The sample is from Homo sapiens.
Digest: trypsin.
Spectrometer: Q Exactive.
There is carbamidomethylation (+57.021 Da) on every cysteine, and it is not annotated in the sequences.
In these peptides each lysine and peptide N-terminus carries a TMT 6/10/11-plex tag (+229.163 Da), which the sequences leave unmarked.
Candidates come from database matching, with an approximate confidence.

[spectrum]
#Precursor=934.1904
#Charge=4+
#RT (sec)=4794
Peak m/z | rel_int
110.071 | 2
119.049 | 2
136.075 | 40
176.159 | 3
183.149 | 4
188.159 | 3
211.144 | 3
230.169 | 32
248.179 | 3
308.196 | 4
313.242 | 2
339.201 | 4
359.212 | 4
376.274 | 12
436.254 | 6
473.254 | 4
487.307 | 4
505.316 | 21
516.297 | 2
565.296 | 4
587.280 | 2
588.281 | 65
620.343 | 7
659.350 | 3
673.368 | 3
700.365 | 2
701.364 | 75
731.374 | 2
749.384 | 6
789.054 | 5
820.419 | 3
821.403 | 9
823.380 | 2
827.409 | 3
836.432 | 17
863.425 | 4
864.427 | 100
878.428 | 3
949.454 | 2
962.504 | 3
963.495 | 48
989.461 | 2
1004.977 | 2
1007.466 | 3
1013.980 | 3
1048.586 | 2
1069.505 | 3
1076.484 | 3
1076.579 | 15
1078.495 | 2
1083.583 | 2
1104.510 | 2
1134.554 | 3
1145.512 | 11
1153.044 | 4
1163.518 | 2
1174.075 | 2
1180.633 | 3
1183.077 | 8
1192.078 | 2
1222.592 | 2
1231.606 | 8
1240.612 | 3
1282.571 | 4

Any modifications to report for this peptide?
Yes. The peptide carries the following: phosphorylation on S17 and phosphorylation on S18.

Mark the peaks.
y1 +K at 376.274, y2 +E at 505.316, y3 +D at 620.343, y4 +E at 749.384, y5 +E at 878.428, y6 +E at 1007.466, b1 +E at 359.212, b2 +N at 473.254, b3 +D at 588.281, b4 +L at 701.364, b5 +Y at 864.427, b6 +V at 963.495, b7 +L at 1076.579, y2-18 at 487.307, y4-18 at 731.374, y6-18 at 989.461, y7-98 at 1076.484, a4 at 673.368, a5 at 836.432, a7 at 1048.586, int LP-28 at 183.149, int LP at 211.144, int LPP at 308.196, int PLQ at 339.201, int PPLQ at 436.254, int PPLQE at 565.296, H immonium at 110.071, Y immonium at 136.075, tag ion at 230.169

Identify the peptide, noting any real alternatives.
ENDLYVLPPLQEEEKHS(ph)S(ph)EEEDEK
Estimated confidence: almost certain, 99%

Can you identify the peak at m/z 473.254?
The m/z 473.254 peak is b2, meaning the first 2 residues (EN), charge 1+.

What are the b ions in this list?
b1, b2, b3, b4, b5, b6 and b7.

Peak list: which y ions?
y1, y2, y3, y4, y5 and y6.

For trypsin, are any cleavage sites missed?
Number missed: 1, directly after K15.